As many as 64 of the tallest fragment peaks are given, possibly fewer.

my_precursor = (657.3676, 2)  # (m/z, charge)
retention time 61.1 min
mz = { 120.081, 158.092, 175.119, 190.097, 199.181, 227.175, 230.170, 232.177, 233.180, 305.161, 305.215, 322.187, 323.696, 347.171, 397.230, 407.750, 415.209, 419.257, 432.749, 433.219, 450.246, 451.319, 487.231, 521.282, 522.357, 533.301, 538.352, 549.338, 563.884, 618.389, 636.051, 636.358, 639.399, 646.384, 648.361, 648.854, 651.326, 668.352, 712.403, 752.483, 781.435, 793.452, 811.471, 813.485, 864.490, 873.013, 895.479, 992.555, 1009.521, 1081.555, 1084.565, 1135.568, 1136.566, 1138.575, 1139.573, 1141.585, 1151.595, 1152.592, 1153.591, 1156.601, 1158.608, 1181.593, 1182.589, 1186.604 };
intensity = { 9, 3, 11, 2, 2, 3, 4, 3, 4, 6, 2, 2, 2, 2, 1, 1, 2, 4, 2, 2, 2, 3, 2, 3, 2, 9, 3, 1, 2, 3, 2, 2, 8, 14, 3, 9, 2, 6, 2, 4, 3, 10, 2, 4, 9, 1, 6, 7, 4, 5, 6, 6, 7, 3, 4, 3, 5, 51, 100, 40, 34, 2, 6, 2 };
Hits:
1) [TMTpro]-NNIFAQFR (99%)
Modifications: a TMTpro tag on the N-terminus
Molecular formula: C54[13C]7H93N15[15N]2O15
Theoretical neutral mass: 1312.7213 Da
Error: -0.5 ppm
Cleavages seen: 7 of 7
From protein: Exocyst complex component 6 (Exoc6, Q8R313)
Protein positions: 767-774
Organism: Mus musculus
Labelled peaks:
mz,ion
175.119,y1
322.187,y2
450.246,y3
521.282,y4
668.352,y5
781.435,y6
895.479,y7
419.257,b1
533.301,b2
646.384,b3
793.452,b4
864.490,b5
992.555,b6
158.092,y1-NH3
305.161,y2-NH3
433.219,y3-NH3
651.326,y5-NH3
618.389,a3
648.361,p-H2O++
648.854,p-NH3++
347.171,int. FAQ
120.081,F immonium
305.215,tag ion

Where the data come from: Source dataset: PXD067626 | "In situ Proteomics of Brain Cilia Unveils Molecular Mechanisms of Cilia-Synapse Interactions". Sample origin: Mus musculus. Experimental condition: extract: streptavidin-enriched biotinylated proteins; fraction: fraction 11. Proteins were digested with trypsin. Fragmentation | HCD.